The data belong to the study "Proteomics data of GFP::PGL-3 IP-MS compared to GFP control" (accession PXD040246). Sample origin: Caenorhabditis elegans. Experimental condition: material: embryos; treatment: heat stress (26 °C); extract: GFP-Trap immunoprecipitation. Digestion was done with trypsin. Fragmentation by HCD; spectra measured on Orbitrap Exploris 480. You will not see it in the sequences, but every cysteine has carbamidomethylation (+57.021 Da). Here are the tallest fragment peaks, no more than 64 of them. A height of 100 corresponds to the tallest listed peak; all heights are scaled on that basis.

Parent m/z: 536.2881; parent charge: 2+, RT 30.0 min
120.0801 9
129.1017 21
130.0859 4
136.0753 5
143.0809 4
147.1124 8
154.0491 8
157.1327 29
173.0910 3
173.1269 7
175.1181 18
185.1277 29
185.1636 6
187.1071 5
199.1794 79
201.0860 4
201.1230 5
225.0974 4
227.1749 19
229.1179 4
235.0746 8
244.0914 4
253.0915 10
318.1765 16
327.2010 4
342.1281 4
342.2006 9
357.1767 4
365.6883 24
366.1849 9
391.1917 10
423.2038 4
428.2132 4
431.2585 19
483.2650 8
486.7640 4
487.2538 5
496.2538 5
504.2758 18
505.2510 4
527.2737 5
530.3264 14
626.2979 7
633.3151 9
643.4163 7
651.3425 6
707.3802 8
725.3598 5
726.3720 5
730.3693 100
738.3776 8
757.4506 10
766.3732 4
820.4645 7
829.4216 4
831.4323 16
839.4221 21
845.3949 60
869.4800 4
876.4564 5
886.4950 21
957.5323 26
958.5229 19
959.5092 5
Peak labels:
- 730.37: y6
- 199.18: a2
- 845.39: y7
- 365.69: y6++
- 227.17: b2
- 175.12: y1
- 504.28: y4
- 391.19: y3
- 633.32: y5
- 342.20: b3
- 173.13: internal-LS-CO
- 201.12: internal-LS
- 487.25: y4-NH3
- 423.20: y7++
- 229.12: internal-ID
- 342.13: internal-DPE
- 357.18: y6-NH3++
ID: LIDPELSER, 0.99
Matched intensity: 46% | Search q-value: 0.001 | Neutral mass: 1070.562 Da